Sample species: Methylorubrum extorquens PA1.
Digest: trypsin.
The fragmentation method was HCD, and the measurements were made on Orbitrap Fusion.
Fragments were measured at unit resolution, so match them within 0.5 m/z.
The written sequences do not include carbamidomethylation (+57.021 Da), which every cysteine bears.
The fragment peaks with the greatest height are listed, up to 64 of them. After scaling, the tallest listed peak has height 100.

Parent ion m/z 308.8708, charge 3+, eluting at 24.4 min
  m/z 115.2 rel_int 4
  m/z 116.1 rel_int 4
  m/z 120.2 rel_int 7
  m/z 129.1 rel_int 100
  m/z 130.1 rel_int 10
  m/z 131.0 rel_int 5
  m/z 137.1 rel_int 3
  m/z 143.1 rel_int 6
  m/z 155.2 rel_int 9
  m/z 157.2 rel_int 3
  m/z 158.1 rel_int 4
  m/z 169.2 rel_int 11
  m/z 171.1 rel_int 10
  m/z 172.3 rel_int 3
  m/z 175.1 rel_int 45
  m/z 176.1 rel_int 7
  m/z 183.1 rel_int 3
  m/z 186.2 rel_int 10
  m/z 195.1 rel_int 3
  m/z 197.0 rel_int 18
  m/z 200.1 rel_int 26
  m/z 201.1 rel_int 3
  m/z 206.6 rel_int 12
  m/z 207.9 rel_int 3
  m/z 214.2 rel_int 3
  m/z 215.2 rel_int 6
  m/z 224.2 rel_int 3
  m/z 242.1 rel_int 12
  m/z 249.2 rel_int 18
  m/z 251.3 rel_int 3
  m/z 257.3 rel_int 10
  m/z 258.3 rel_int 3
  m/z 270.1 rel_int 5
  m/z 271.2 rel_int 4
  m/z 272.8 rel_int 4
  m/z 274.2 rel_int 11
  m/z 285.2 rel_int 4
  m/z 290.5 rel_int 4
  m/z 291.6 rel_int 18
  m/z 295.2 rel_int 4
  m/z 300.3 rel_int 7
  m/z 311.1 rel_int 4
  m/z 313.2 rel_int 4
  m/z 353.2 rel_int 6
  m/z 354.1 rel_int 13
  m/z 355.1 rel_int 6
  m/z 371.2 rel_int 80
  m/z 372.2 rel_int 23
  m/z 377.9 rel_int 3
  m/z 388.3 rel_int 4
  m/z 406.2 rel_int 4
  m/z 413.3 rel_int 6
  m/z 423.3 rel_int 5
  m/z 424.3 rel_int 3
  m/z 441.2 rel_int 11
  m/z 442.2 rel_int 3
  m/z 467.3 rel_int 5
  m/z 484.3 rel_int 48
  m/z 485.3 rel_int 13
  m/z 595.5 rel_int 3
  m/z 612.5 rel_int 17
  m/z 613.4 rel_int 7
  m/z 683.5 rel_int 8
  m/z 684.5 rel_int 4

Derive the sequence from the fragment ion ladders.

Since the precursor at m/z 308.8708 has charge 3+, its neutral mass is 923.591 Da.

We read the y series from the C-terminus, starting from water plus a proton (19.018):
y1 175.1: +156.1 = R
y2 274.2: +99.1 = V
y3 371.2: +97.0 = P
y4 484.3: +113.1 = L/I
Step from the last y ion to MH+: 440.3 = a gap, left open

b ladder, starting at 1.007 for a proton, read from the N-terminus:
b2 171.1: +170.1 = a gap, perhaps A + V, or G + L/I
b3 242.1: +71.0 = A
b4 313.2: +71.1 = A
b5 441.2: +128.0 = K/Q

What the steps support is (170.1 Da)AA(K/Q)LPVR; they leave the rest open. I and L are not distinguished.

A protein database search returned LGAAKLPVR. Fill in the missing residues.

170.1 Da is LG, whose residues add up to 170.106.
Calculated mass 923.592 Da; observed 923.591 Da.

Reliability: confident
Fragment matches:
- 175.1: y1
- 274.2: y2
- 371.2: y3
- 186.2: y3(2+)
- 484.3: y4
- 406.2: y8(2+)
- 171.1: b2
- 242.1: b3
- 313.2: b4
- 441.2: b5
- 158.1: y1-17
- 353.2: y3-18
- 354.1: y3-17
- 423.3: b5-18
- 143.1: a2
- 372.2: y3 M+1
- 442.2: b5 M+1
- 485.3: y4 M+1